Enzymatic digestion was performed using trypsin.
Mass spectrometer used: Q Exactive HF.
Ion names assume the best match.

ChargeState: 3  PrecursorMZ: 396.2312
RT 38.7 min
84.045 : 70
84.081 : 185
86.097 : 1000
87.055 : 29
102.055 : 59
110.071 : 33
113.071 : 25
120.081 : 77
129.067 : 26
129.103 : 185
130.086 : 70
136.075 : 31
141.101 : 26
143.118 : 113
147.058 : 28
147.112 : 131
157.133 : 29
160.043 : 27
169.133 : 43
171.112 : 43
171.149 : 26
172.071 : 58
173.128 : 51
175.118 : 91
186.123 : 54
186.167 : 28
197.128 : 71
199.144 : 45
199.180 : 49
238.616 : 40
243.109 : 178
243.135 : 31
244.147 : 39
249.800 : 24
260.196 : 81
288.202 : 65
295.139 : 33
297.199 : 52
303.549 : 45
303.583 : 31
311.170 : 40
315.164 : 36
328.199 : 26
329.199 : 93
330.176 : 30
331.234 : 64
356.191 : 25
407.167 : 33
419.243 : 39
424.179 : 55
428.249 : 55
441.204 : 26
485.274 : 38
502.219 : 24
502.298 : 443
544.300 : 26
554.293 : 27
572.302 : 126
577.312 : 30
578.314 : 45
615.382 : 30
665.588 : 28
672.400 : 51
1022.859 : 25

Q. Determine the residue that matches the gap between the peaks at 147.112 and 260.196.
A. The difference is 113.084, which corresponds to leucine or isoleucine (L/I), residue mass 113.084.

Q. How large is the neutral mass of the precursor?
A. Result 1185.672 Da; calc: (m/z − 1.00728) × 3.

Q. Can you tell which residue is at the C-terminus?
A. The residue is lysine (K).

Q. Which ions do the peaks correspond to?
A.
immonium E-H2O: 84.045
immonium K-NH3: 84.081
immonium L/I: 86.097
immonium N: 87.055
immonium E: 102.055
y1-H2O: 129.103
y1-NH3: 130.086
int GL-CO: 143.118
y1: 147.112
int GL: 171.112
int GN: 172.071
b2: 186.123
int GNA: 243.109
y5-NH3++: 243.135
y2: 260.196
b3: 315.164
y3: 331.234
int LGNA: 356.191
b4: 428.249
y5-NH3: 485.274
y5: 502.298
b6-H2O: 554.293
b6: 572.302
y6: 615.382
y7: 672.400

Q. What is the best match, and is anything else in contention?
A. GKELSGLGNALK
Assignment confidence: very high

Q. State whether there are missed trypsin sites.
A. The sequence shows 1: after K2.

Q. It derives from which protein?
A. Very long-chain specific acyl-CoA dehydrogenase, mitochondrial (ACADVL, P48818), residues 481 to 492.